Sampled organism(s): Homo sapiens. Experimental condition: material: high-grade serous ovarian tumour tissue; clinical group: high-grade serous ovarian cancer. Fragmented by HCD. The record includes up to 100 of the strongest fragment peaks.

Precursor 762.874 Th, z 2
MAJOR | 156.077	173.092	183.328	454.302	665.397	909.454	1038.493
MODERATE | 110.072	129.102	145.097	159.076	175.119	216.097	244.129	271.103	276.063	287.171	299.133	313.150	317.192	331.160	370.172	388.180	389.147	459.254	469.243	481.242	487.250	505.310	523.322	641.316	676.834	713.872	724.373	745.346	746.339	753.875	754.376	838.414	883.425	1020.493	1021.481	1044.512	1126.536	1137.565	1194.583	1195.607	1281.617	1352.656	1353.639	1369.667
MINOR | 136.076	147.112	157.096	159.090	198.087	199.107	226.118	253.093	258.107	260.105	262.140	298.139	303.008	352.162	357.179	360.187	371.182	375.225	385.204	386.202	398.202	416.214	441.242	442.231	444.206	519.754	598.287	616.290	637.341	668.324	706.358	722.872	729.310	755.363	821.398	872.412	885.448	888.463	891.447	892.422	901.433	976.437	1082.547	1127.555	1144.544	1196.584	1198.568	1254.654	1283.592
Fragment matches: 110.07 Imm-H, 129.10 int. GV-CO, 145.10 a2, 156.08 y1, 157.10 int. GV, 159.08 int. AS, 173.09 b2, 198.09 int. ASG-H2O, 216.10 int. ASG, 226.12 b3-H2O, 244.13 b3, 253.09 y2-H2O, 271.10 y2, 313.15 b4-H2O, 331.16 b4, 357.18 int. GVEA, 360.19 a5, 370.17 b5-H2O, 388.18 b5, 459.25 a6, 469.24 b6-H2O, 481.24 y4, 487.25 b6, 519.75 y9^2+, 598.29 b7-H2O, 616.29 b7, 637.34 y5, 641.32 y12^2+, 668.32 y13-NH3^2+, 676.83 y13^2+, 706.36 y6-H2O, 724.37 y6, 753.88 parent-H2O^2+, 821.40 y7-NH3, 838.41 y7, 891.45 y8-H2O, 892.42 y8-NH3, 909.45 y8, 1020.49 y9-H2O, 1021.48 y9-NH3, 1038.49 y9, 1044.51 b11, 1137.57 y10, 1194.58 y11, 1254.65 b13, 1281.62 y12, 1352.66 y13, 1369.67 b14
Likeliest peptide: TAASGVEANSRPLDH
Est. probability: 99%
Mods: none
Formula: C62H101N21O24
Calculated monoisotopic mass: 1523.7328 Da
Backbone bonds with an ion: 12 of 14
Organism: Homo sapiens
Neutral mass: 1523.733 Da
Residues the ladder does not order: T1-A2, P12-L13